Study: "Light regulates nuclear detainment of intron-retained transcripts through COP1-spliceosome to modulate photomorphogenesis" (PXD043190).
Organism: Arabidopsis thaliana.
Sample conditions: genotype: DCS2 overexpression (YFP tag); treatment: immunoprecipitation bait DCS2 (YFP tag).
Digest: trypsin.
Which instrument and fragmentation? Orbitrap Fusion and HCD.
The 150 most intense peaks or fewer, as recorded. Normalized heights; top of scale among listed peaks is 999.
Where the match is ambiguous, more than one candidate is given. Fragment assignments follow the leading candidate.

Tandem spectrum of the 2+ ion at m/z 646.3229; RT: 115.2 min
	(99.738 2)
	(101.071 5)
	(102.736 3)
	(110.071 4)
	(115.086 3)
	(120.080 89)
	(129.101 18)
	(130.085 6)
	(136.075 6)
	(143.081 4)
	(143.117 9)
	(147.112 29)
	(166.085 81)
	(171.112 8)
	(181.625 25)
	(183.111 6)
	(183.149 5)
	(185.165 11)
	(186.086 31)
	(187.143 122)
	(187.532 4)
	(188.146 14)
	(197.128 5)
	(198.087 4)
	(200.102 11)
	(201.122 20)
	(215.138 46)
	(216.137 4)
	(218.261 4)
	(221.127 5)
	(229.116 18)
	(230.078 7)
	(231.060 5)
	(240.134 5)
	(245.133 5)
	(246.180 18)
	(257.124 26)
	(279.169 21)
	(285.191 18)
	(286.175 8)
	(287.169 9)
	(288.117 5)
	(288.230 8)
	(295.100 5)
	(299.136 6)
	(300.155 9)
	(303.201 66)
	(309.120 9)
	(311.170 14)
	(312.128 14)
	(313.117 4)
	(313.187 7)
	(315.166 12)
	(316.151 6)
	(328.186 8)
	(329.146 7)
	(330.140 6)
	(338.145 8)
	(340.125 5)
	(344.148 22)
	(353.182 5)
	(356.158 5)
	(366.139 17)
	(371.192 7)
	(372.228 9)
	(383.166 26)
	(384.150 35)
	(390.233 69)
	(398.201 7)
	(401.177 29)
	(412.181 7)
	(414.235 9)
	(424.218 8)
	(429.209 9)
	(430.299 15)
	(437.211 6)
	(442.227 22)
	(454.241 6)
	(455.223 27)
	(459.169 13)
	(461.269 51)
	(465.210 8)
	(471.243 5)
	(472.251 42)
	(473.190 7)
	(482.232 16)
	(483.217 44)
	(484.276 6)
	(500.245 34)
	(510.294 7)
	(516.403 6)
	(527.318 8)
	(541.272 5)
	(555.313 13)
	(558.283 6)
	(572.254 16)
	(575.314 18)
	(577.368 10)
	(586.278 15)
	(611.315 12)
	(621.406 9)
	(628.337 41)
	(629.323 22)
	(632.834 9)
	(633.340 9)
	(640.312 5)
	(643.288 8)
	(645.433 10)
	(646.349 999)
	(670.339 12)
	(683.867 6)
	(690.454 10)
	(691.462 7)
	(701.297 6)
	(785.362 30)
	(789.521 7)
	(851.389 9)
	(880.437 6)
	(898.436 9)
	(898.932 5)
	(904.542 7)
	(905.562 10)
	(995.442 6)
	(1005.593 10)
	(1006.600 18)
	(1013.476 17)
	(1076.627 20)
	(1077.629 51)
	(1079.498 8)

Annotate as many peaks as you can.
y1+ +F at 166.085, y2+ +L at 279.169, b2+ +AA at 143.081, b3+ +G at 200.102, b4+ +L at 313.187, b5+ +E at 442.227, b6+ +L at 555.313, b7+ +D at 670.339, b8+ +D at 785.362, b9+ +I at 898.436, b10+ +D at 1013.476, b5-H2O+ at 424.218, b9-H2O+ at 880.437, a2+ at 115.086, a4+ at 285.191, a5+ at 414.235, a6+ at 527.318, imm. F at 120.080

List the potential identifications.
AAGLELDDIDLF
Probability correct: 99%

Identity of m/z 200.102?
Ion: b3+. m/z: 200.102. Corresponds to the first 3 residues (AAG), charge 1+.

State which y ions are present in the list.
y1 and y2.

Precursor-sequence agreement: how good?
Compared with the calculated m/z (646.3245), the error amounts to -2.4 ppm.

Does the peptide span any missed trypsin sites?
None were missed.